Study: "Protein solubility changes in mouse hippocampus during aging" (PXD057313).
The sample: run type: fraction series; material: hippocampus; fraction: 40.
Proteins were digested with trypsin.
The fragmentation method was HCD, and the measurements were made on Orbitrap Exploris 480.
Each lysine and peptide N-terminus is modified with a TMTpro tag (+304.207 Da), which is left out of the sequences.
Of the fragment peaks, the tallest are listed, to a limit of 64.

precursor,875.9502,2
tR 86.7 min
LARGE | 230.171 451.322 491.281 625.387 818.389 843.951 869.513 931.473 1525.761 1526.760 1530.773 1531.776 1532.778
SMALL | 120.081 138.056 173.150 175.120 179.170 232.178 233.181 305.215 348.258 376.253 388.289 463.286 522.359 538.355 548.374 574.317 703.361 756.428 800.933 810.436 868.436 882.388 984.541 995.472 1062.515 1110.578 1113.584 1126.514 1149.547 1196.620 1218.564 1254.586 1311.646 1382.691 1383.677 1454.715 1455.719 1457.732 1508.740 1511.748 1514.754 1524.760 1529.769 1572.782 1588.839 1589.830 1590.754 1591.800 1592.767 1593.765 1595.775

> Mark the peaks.
* 451.322 = y1
* 538.355 = y2
* 625.387 = y3
* 756.428 = y4
* 869.513 = y5
* 984.541 = y6
* 1113.584 = y7
* 376.253 = b1
* 491.281 = b2
* 882.388 = b5
* 995.472 = b6
* 1126.514 = b7
* 1196.620 = y8-64
* 1311.646 = y9-64
* 574.317 = b3-64
* 703.361 = b4-64
* 818.389 = b5-64
* 931.473 = b6-64
* 1062.515 = b7-64
* 1149.547 = b8-64
* 348.258 = a1
* 463.286 = a2
* 843.951 = precursor-64(2+)
* 305.215 = tag ion

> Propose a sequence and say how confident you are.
{"ADM(+15.99)EDLMSSK": "high, 99%"}

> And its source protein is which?
Myosin-10 (Myh10, Q61879), residues 1511 to 1520.

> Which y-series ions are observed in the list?
y1, y2, y3, y4, y5, y6 and y7.